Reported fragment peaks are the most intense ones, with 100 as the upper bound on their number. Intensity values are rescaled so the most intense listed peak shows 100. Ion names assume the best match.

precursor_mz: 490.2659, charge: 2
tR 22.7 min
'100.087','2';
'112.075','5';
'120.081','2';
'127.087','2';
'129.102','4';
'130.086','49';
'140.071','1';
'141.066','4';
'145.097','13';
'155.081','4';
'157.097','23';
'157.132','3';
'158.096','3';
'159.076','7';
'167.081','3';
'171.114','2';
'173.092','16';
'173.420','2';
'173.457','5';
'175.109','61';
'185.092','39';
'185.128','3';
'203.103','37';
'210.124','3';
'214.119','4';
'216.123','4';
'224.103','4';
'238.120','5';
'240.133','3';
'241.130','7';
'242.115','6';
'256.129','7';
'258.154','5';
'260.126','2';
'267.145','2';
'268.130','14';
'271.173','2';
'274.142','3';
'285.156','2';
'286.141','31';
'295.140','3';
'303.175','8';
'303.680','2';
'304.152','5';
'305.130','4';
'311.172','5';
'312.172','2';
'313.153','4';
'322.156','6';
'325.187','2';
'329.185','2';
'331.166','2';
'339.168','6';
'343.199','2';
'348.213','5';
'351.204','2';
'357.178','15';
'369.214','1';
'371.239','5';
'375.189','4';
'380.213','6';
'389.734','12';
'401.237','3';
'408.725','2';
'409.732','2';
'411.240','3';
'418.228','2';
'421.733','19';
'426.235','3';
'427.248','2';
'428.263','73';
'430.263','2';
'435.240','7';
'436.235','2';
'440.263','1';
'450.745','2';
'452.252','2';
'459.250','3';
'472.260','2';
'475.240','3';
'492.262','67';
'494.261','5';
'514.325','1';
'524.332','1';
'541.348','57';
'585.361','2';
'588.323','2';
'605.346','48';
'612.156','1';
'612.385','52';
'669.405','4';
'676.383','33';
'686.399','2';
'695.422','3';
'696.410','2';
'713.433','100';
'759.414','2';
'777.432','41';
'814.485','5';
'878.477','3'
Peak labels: {"int(TA-CO)": 145.097, "int(TA-H2O)": 155.081, "int(LG)": 171.114, "int(TA)": 173.092, "a2": 175.109, "b2-H2O": 185.092, "int(AL)": 185.128, "b2": 203.103, "y4-NH3²⁺": 238.120, "int(TTA-H2O)": 256.129, "int(TTA)": 274.142, "b3-H2O": 286.141, "y5²⁺": 303.175, "b3": 304.152, "y2-NH3": 305.130, "y2": 322.156, "int(TALG)": 343.199, "b4-H2O": 357.178, "y3-CH4SO": 371.239, "b4": 375.189, "y7-H2O²⁺": 380.213, "y4-CH4SO": 428.263, "y3": 435.240, "y4": 492.262, "y5-CH4SO": 541.348, "y5-NH3": 588.323, "y5": 605.346, "y6-CH4SO": 612.385, "y6": 676.383, "y7-CH4SO": 713.433, "y7-H2O": 759.414, "y7": 777.432, "y8-CH4SO": 814.485, "y8": 878.477}
ID: TTTALGIM[Oxidation]R
Est. probability: 99%
PTMs: oxidation on M8
Formula: C40H74N12O14S
Calculated monoisotopic mass: 978.5168 Da
Matched intensity: 72%
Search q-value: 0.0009
Residues whose order the peaks leave open: M8-R9

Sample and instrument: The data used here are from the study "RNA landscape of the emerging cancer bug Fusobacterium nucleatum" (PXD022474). The material is from Fusobacterium nucleatum subsp. nucleatum ATCC 23726. The sample: strain: ATCC 23726. Digest: trypsin. Fragmentation was carried out by HCD, with Orbitrap Fusion as the instrument.